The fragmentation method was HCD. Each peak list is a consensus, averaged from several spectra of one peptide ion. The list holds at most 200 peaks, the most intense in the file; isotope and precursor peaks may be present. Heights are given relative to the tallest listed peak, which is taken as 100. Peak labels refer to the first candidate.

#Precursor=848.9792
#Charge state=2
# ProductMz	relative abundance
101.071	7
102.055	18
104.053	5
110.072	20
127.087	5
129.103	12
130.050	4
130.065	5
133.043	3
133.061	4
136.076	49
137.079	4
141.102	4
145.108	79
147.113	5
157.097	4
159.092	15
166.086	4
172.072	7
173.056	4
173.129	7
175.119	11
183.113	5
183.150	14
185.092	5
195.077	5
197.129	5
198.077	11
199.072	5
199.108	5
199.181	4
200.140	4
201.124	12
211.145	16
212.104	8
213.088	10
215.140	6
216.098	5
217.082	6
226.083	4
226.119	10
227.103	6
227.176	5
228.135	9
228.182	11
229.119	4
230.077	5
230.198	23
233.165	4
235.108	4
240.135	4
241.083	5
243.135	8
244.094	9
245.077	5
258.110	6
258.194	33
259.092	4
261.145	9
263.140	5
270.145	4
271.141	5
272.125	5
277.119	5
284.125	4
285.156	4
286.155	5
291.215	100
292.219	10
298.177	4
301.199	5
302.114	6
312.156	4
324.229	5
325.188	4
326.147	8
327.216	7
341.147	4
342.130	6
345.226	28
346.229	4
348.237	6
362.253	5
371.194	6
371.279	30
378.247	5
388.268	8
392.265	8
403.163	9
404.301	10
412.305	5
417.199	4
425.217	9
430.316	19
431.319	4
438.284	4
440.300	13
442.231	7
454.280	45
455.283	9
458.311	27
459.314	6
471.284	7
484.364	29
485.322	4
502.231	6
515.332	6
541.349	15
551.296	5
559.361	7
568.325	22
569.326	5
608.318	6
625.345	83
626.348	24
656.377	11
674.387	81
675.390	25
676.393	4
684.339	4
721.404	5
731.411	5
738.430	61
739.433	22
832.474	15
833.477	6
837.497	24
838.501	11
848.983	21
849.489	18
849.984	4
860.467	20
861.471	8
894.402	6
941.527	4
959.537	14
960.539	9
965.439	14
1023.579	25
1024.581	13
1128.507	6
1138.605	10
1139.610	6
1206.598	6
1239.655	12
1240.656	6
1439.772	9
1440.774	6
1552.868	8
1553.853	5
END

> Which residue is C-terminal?
Residue: lysine (K).

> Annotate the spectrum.
136.076 immonium Y | 137.079 immonium Y isotope | 145.108 tag ion | 159.092 immonium W | 172.072 internal GN | 173.129 internal SL-CO | 183.113 internal SL-H2O | 197.129 internal LT-H2O | 199.072 internal TD-H2O | 201.124 internal SL | 215.140 internal LT | 217.082 internal TD | 230.198 a1 | 258.194 b1 | 285.156 internal IGN | 286.155 internal WV | 291.215 y1 | 292.219 y1 isotope | 302.114 internal DW | 327.216 b2-H2O | 345.226 b2 | 346.229 b2 isotope | 403.163 internal TDW | 417.199 internal SLTD | 430.316 a3 | 431.319 a3 isotope | 440.300 b3-H2O | 454.280 y2 | 455.283 y2 isotope | 458.311 b3 | 459.314 b3 isotope | 502.231 internal TDWV | 541.349 b4-H2O | 551.296 y3-NH3 | 559.361 b4 | 568.325 y3 | 569.326 y3 isotope | 608.318 y4-NH3 | 625.345 y4 | 626.348 y4 isotope | 656.377 b5-H2O | 674.387 b5 | 675.390 b5 isotope | 676.393 b5 2nd isotope | 721.404 y5-NH3 | 738.430 y5 | 739.433 y5 isotope | 832.474 a6 | 833.477 a6 isotope | 837.497 y6 | 838.501 y6 isotope | 848.983 prec^2 | 849.489 prec^2 isotope | 849.984 prec^2 2nd isotope | 860.467 b6 | 861.471 b6 isotope | 941.527 b7-H2O | 959.537 b7 | 960.539 b7 isotope | 1023.579 y7 | 1024.581 y7 isotope | 1138.605 y8 | 1139.610 y8 isotope | 1239.655 y9 | 1240.656 y9 isotope | 1439.772 y11 | 1440.774 y11 isotope

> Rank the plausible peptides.
(itraq4)-ISLTDWVIGNYK(itraq4), 99%

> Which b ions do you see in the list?
b1, b2, b3, b4, b5, b6 and b7.

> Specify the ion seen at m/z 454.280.
The signal at m/z 454.280 corresponds to y2, namely the last 2 residues (YK), charge 1+.